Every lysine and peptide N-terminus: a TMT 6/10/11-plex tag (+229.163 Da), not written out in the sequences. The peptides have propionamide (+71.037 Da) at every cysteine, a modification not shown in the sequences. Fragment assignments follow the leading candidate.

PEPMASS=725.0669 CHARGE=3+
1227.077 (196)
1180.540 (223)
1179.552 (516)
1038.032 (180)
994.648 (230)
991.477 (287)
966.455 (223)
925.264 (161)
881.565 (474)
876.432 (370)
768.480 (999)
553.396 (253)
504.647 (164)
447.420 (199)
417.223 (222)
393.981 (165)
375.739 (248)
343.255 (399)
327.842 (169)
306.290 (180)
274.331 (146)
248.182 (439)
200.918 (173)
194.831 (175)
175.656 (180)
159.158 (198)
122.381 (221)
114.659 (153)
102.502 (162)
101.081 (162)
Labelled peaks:
| m/z | ion |
|---|---|
| 417.223 | y3 +NQR |
| 876.432 | y7 |
| 991.477 | y8 +D |
| 1179.552 | y10 +TS |
| 343.255 | b1 +I |
| 553.396 | b3 +PL |
| 768.480 | b5 +SQ |
| 881.565 | b6 +L |
| 994.648 | b7 +L |
Best candidate: IPLSQLLTSDNMTINQR (99%)
Modified residues: only the fixed ones
Formula: C90[13C]4H162N25[15N]O30S
Monoisotopic mass: 2172.1775 Da
Explained intensity: 48%
Bond coverage: 8 of 16
Observed mass: 2172.179 Da
Order not fixed by the main ion series: P2-L3, S4-Q5, T8-S9, N11-I14, N15-R17

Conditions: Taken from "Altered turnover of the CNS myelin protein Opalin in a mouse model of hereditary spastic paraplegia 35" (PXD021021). The biological source of the sample is Mus musculus. The study asks how loss of fatty acid 2-hydroxylase (FA2H), the cause of spastic paraplegia 35, changes the protein make-up of central nervous system myelin. Brain myelin from wild-type and FA2H knockout mice aged 6, 13 and 17 months was compared by TMT-labelled quantitative proteomics. Conditions of this sample: material: brain myelin; mixed conditions: wild type and FA2H knockout at 6, 13 and 17 months. The protein sample was treated with trypsin for digestion. What were the spectra measured on? LTQ Orbitrap Velos. The software merged each recognised isotope cluster into one peak at charge 1.